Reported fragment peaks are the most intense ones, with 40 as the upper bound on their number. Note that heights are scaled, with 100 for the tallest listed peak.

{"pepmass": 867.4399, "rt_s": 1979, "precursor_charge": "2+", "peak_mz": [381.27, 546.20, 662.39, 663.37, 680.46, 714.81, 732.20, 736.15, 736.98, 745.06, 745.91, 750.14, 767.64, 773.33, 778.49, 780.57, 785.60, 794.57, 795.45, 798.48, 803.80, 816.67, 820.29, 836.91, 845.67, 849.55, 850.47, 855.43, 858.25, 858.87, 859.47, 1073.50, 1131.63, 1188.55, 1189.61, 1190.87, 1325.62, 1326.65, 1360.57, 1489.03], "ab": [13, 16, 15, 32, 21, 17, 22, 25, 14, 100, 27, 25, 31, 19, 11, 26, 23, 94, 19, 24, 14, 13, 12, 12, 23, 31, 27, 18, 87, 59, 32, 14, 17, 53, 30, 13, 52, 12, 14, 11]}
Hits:
  TVAHHGGLYHTNAEVK | 99%
PTMs: none
Chemical formula: C76H116N24O23
Theoretical neutral mass: 1732.8645 Da
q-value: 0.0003
Residues the ladder does not order: T1-V2, A3-H4, G7-L8, T11-A13
Peak annotations: {"y7": 798.48, "y10": 1131.63, "y11": 1188.55, "y12": 1325.62, "y12(2+)": 663.37, "y14(2+)": 767.64, "b5": 546.20, "b8": 773.33, "b10": 1073.50, "b13(2+)": 680.46, "b14(2+)": 745.06, "b15(2+)": 794.57, "a4": 381.27, "prec-18(2+)": 858.25, "y11 M+1": 1189.61, "y12 M+1": 1326.65}

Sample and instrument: Sampled organism(s): Mus musculus. Sample details: material: brain HA immunoprecipitate, HA-MOP gel band; genotype: HA-MOP knock-in (HA-tagged Oprm1); treatment: etonitazene; dose: 30 µg/kg i.p; time: 30 min; extract: anti-HA immunoprecipitation, in-gel tryptic digest. Digestion: trypsin. Measured on LTQ Orbitrap Velos (CID). Fragment m/z values are accurate only to about 0.5.